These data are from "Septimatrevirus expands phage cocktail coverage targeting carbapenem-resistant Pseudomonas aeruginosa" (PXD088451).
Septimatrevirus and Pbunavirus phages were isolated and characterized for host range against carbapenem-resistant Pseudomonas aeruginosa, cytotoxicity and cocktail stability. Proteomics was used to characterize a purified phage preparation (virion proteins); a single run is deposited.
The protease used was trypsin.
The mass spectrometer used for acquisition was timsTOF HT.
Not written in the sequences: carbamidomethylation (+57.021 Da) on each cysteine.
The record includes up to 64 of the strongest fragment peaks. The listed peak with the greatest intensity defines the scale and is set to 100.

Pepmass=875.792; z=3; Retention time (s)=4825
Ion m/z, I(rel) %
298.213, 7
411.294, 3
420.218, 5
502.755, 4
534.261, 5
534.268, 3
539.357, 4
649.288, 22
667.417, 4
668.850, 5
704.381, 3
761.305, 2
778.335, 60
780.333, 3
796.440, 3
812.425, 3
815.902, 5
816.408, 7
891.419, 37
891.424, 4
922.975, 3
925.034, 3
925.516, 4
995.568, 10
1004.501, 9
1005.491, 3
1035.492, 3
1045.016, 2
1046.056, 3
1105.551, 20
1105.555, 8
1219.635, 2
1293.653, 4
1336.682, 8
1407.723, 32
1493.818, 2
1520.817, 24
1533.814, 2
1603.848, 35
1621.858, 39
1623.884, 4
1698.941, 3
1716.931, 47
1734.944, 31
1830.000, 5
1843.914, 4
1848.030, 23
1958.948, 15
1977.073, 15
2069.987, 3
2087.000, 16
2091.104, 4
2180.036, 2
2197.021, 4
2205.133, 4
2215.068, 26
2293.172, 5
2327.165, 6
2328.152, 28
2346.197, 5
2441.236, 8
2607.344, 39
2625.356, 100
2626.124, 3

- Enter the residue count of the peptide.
  It has 24 residues.

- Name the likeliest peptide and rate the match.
  ALLLQQDGRPDEALTLLEDNSASR (near certain, 99%)

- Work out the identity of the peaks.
  420.218 y4 | 534.261 y5 | 649.288 y6 | 778.335 y7 | 891.419 y8 | 1004.501 y9 | 502.755 y9²⁺ | 1105.551 y10 | 815.902 y15²⁺ | 1843.914 y17 | 1958.948 y18 | 2087.000 y19 | 2215.068 y20 | 2328.152 y21 | 2441.236 y22 | 298.213 b3 | 411.294 b4 | 539.357 b5 | 667.417 b6 | 995.568 b9 | 1336.682 b12 | 668.850 b12²⁺ | 1407.723 b13 | 1520.817 b14 | 1621.858 b15 | 1734.944 b16 | 1848.030 b17 | 1977.073 b18 | 2293.172 b21 | 761.305 y7-NH3 | 2069.987 y19-NH3 | 1035.492 y19-NH3²⁺ | 1603.848 b15-H2O | 1716.931 b16-H2O | 1830.000 b17-H2O | 2346.197 b22-H2O | 2625.356 precursor | 816.408 y15²⁺ isotope

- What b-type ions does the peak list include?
  b3, b4, b5, b6, b9, b12, b13, b14, b15, b16, b17, b18 and b21.

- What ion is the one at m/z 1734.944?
  The signal at m/z 1734.944 is annotated b16: the first 16 residues (ALLLQQDGRPDEALTL), charge 1+.

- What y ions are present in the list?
  y4, y5, y6, y7, y8, y9, y10, y15, y17, y18, y19, y20, y21 and y22.